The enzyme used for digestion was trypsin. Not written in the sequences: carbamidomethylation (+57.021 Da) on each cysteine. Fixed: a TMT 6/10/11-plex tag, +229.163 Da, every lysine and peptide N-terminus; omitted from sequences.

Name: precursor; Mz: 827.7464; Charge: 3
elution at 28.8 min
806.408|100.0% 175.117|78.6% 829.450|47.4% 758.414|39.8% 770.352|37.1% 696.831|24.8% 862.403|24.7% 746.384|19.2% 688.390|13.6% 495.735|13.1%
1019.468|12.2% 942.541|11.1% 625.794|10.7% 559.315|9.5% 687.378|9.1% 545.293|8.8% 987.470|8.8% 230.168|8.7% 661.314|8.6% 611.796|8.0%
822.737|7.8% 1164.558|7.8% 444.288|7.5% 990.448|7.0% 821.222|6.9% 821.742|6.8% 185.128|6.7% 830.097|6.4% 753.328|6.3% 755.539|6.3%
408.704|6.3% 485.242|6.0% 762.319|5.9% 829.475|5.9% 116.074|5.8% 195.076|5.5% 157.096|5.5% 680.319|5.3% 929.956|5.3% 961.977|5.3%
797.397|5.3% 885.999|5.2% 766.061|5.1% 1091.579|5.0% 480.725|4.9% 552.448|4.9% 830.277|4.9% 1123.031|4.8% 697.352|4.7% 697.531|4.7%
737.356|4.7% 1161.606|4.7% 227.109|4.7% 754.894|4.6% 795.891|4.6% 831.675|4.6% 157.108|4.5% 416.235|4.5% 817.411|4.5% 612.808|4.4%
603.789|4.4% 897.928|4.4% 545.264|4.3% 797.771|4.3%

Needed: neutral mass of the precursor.
2480.217 Da; that is (m/z − 1.00728) times 3.

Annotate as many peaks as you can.
y1 +R: 175.117
y4 +VAV: 444.288
y5 +D: 559.315
y6 +Q: 687.378
y7 +A: 758.414
y8 +A: 829.450
y9 +L: 942.541
y10^2+ +M[Oxidation]: 545.293
y14^2+: 746.384
b2 +AD: 416.235
b5^2+ +RDE: 408.704
b7^2+ +SS: 495.735
b9^2+ +PY: 625.794
b10^2+ +A: 661.314
b11^2+ +A: 696.831
b12^2+ +M[Oxidation]: 770.352
b14^2+ +LA: 862.403
b15^2+ +A: 897.928
b17^2+ +QD: 1019.468
y1-H2O: 157.108
p-CH4SO^3+: 806.408
p-H2O^3+: 821.742
int(LA): 185.128
cleaved tag: 230.168

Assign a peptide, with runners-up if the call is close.
ADRDESSPYAAM[Oxidation]LAAQDVAVR
Match probability: 99%
Close rivals: none

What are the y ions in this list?
y1, y4, y5, y6, y7, y8, y9, y10 and y14.

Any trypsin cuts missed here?
Missed sites: 1, after R3.

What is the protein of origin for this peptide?
Ribosomal protein (HaLaN_06553, A0A699Z6L1, Haematococcus lacustris), residues 62 to 82.